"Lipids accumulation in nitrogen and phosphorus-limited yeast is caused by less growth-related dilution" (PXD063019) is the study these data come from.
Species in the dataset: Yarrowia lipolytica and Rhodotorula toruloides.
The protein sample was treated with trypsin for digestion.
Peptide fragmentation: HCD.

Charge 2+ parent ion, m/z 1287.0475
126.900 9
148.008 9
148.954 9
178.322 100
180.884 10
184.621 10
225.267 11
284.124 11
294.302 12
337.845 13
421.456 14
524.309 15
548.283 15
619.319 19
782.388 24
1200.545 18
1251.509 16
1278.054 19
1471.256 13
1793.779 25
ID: APDDFAYGTNASYSEAMYASWQK
How sure: 90%
Mods: none; Calculated monoisotopic mass: 2572.0853 Da; Precursor mass error: -1.9 ppm; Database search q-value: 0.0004
Annotated peaks: y4 (548.283), y5 +A (619.319), y6 +Y (782.388), y10 (1200.545), y16 (1793.779), b3 +APD (284.124), precursor-H2O++ (1278.054)